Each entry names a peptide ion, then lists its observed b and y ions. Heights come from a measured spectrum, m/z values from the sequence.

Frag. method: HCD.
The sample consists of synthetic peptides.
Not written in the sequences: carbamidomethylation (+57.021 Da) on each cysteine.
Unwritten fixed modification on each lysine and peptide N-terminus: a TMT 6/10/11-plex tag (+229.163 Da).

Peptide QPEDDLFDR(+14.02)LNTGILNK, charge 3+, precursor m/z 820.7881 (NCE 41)
120.081 = 12 [immonium F]
358.229 = 100 [b1]
376.276 = 23 [y1]
455.282 = 2 [b2]
490.319 = 25 [y2]
584.324 = 4 [b3]
603.403 = 26 [y3]
636.404 = 22 [y9++]
699.351 = 13 [b4]
716.487 = 5 [y4]
767.451 = 2 [y11++]
773.508 = 12 [y5]
814.378 = 26 [b5]
823.993 = 11 [y12++]
874.556 = 8 [y6]
881.507 = 7 [y13++]
927.462 = 9 [b6]
929.481 = 2 [b14++]
939.020 = 3 [y14++]
988.599 = 9 [y7]
1043.044 = 4 [b16++]
1052.068 = 11 [y16++]
1074.531 = 3 [b7]
1101.683 = 5 [y8]
1189.557 = 8 [b8]
1472.758 = 2 [b10]

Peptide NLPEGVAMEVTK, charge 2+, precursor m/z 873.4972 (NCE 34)
344.213 = 97 [b1]
376.276 = 26 [y1]
457.297 = 100 [b2]
477.323 = 29 [y2]
554.350 = 3 [b3]
576.392 = 20 [y3]
645.352 = 4 [y10++]
683.393 = 14 [b4]
701.894 = 3 [y11++]
705.434 = 12 [y4]
740.414 = 9 [b5]
836.475 = 13 [y5]
839.482 = 13 [b6]
907.512 = 21 [y6]
910.520 = 10 [b7]
1006.580 = 3 [y7]
1041.560 = 5 [b8]
1063.602 = 13 [y8]
1170.603 = 10 [b9]
1192.645 = 4 [y9]
1269.671 = 5 [b10]
1289.697 = 54 [y10]
1370.719 = 3 [b11]
1402.781 = 6 [y11]

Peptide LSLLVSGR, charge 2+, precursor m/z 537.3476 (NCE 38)
175.119 = 80 [y1]
232.140 = 14 [y2]
319.172 = 18 [y3]
343.254 = 56 [b1]
418.241 = 15 [y4]
430.286 = 35 [b2]
531.325 = 21 [y5]
543.370 = 86 [b3]
644.409 = 15 [y6]
656.454 = 100 [b4]
731.441 = 59 [y7]
755.523 = 39 [b5]
842.555 = 14 [b6]

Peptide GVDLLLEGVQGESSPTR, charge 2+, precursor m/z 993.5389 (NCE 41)
175.119 = 19 [y1]
276.167 = 1 [y2]
287.192 = 26 [b1]
373.219 = 11 [y3]
386.260 = 12 [b2]
460.251 = 6 [y4]
501.287 = 100 [b3]
547.283 = 19 [y5]
614.371 = 38 [b4]
676.326 = 1 [y6]
727.455 = 34 [b5]
733.348 = 5 [y7]
840.539 = 14 [b6]
861.406 = 3 [y8]
960.474 = 2 [y9]
969.582 = 8 [b7]
1017.496 = 18 [y10]
1026.603 = 11 [b8]
1125.672 = 3 [b9]
1146.539 = 6 [y11]
1259.623 = 8 [y12]
1372.707 = 5 [y13]
1485.791 = 10 [y14]
1600.818 = 3 [y15]
1811.959 = 1 [b16]

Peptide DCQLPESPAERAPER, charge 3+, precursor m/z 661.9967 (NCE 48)
175.119 = 99 [y1]
304.162 = 4 [y2]
314.680 = 9 [y5++]
345.197 = 57 [b1]
379.201 = 1 [y6++]
401.214 = 25 [y3]
463.246 = 8 [y8++]
472.251 = 34 [y4]
505.228 = 64 [b2]
506.762 = 15 [y9++]
619.810 = 7 [y11++]
628.353 = 2 [y5]
633.286 = 100 [b3]
676.352 = 1 [y12++]
740.381 = 9 [y13++]
746.370 = 28 [b4]
820.396 = 3 [y14++]
843.423 = 1 [b5]
925.485 = 2 [y8]
972.466 = 3 [b6]
1012.517 = 1 [y9]
1238.612 = 1 [y11]

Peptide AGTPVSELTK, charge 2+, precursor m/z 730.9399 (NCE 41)
301.207 = 51 [b1]
358.229 = 67 [b2]
376.276 = 71 [y1]
459.276 = 100 [b3]
477.323 = 54 [y2]
556.329 = 3 [b4]
590.407 = 42 [y3]
655.398 = 29 [b5]
719.450 = 18 [y4]
742.430 = 18 [b6]
806.482 = 45 [y5]
871.472 = 39 [b7]
905.551 = 8 [y6]
984.556 = 17 [b8]
1002.603 = 53 [y7]
1085.604 = 7 [b9]
1103.651 = 6 [y8]
1160.672 = 10 [y9]

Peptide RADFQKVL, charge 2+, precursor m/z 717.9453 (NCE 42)
231.170 = 16 [y2]
386.271 = 41 [b1]
457.308 = 13 [b2]
572.335 = 100 [b3]
588.428 = 26 [y3]
602.864 = 39 [b6++]
847.462 = 37 [b5]
863.555 = 35 [y5]
1049.619 = 17 [y7]

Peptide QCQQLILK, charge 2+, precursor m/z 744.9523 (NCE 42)
358.229 = 71 [b1]
376.276 = 86 [y1]
489.360 = 71 [y2]
518.259 = 38 [b2]
602.444 = 35 [y3]
646.318 = 43 [b3]
715.528 = 21 [y4]
774.377 = 100 [b4]
843.586 = 7 [y5]
887.461 = 61 [b5]
1000.545 = 25 [b6]
1113.629 = 7 [b7]
1131.676 = 6 [y7]

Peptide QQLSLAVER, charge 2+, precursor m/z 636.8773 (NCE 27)
175.119 = 100 [y1]
358.229 = 51 [b1]
403.230 = 8 [y3]
486.287 = 17 [b2]
599.371 = 25 [b3]
674.383 = 15 [y6]
686.403 = 12 [b4]
787.467 = 18 [y7]
799.488 = 13 [b5]
870.525 = 42 [b6]
915.526 = 35 [y8]
969.593 = 21 [b7]
1098.636 = 57 [b8]

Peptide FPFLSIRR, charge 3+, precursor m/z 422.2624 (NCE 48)
175.119 = 59 [y1]
222.656 = 1 [y3++]
266.172 = 2 [y4++]
322.714 = 2 [y5++]
331.220 = 1 [y2]
377.239 = 100 [b1]
396.248 = 2 [y6++]
444.774 = 5 [y7++]
474.291 = 6 [b2]
531.336 = 2 [y4]
621.360 = 5 [b3]
644.420 = 1 [y5]

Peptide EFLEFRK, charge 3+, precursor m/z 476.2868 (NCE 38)
266.692 = 2 [y2++]
340.226 = 100 [y3++]
359.213 = 21 [b1]
376.276 = 30 [y1]
404.748 = 1 [y4++]
461.290 = 3 [y5++]
506.281 = 40 [b2]
526.292 = 5 [b6++]
534.824 = 15 [y6++]
619.365 = 26 [b3]
748.408 = 31 [b4]
895.476 = 2 [b5]

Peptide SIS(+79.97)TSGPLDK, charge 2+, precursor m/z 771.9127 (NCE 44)
317.202 = 81 [b1]
376.276 = 100 [y1]
430.286 = 23 [b2]
491.303 = 22 [y2]
604.387 = 3 [y3]
701.440 = 14 [y4]
758.461 = 10 [y5]
845.493 = 7 [y6]